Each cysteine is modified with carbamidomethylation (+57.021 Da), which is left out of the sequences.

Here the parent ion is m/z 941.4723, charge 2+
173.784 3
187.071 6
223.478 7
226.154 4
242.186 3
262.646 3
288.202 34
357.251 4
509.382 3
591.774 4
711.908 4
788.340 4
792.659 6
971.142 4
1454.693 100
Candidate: EGLKPEAYEWYLDLR, 0.60
Peak assignments:
173.784 3 n/a
187.071 6 b2
223.478 7 n/a
226.154 4 int. KP
242.186 3 int. LK
262.646 3 n/a
288.202 34 y2
357.251 4 n/a
509.382 3 n/a
591.774 4 n/a
711.908 4 n/a
788.340 4 n/a
792.659 6 n/a
971.142 4 n/a
1454.693 100 y11

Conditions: The sample was taken from Nitrososphaera viennensis EN76. Experimental condition: strain: EN76; material: cells; treatment: copper limitation (TETA chelator); time: 13 days; extract: TRIzol protein extract. The protease used was trypsin. Spectra from Q Exactive Plus. These are deconvoluted peaks, so an ion of higher charge, the precursor included, can appear at its 1+ m/z.